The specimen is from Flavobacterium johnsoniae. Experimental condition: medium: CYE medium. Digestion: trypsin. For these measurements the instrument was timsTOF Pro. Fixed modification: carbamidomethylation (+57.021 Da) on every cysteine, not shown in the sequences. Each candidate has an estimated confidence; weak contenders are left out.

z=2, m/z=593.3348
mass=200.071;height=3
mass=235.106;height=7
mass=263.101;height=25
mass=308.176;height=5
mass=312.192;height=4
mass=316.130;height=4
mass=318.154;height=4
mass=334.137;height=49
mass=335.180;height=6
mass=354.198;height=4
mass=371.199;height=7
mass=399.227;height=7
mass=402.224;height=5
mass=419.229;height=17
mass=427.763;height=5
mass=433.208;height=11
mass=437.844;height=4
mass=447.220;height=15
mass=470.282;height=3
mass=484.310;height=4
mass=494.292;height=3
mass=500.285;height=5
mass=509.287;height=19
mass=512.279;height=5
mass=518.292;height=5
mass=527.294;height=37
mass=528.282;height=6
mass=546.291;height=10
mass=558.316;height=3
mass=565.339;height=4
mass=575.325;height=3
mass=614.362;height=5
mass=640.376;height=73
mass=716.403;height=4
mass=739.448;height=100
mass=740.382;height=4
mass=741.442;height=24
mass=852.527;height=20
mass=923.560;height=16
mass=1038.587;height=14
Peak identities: 371.199 = y3+ +SHK | 527.294 = y5+ +GV | 640.376 = y6+ +L | 739.448 = y7+ +V | 852.527 = y8+ +I | 923.560 = y9+ +A | 1038.587 = y10+ +D | 263.101 = b2+ +FD | 334.137 = b3+ +A | 447.220 = b4+ +I | 546.291 = b5+ +V | 716.403 = b7+ +LG | 509.287 = y5-H2O+ | 316.130 = b3-H2O+ | 528.282 = b5-H2O+ | 235.106 = a2+ | 419.229 = a4+ | 518.292 = a5+
Interpretation: FDAIVLGVSHK
Certainty: 99%
PTMs: none
Molecular formula: C55H88N14O15
Bonds covered: 8 of 10
Source protein: UDP-N-acetyl-D-galactosamine dehydrogenase (BKM63_03120, A0A1J7CBT7)
Protein positions: 387-397
Species: Flavobacterium johnsoniae
Neutral mass: 1184.655 Da